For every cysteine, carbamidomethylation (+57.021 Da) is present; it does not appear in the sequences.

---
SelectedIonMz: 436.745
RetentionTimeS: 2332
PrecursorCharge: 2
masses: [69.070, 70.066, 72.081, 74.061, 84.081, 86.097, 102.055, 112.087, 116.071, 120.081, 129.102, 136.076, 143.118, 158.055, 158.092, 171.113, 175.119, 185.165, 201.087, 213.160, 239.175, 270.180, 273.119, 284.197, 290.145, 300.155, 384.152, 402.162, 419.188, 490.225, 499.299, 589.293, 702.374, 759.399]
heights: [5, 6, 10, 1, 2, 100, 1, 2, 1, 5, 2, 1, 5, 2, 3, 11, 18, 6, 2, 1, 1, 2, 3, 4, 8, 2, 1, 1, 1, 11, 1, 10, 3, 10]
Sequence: IGLVAEDR
Confidence: very high, 99%
Explained intensity: 88%
Cleavages seen: 7 of 7
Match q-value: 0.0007
Observed mass: 871.475 Da
Cleavage: one end was not made by the enzyme
Ion assignments: 72.081: imm V | 86.097: imm L/I | 102.055: imm E | 112.087: imm R-17 | 143.118: a2 | 158.092: y1-17 | 171.113: b2 | 175.119: y1 | 185.165: int(LV-28) | 201.087: int(AE) | 213.160: int(LV) | 270.180: int(GLV) | 273.119: y2-17 | 284.197: b3 | 290.145: y2 | 300.155: int(VAE) | 402.162: y3-17 | 419.188: y3 | 490.225: y4 | 589.293: y5 | 702.374: y6 | 759.399: y7

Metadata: Proteolytic enzyme: trypsin. Note that fragmentation was by HCD.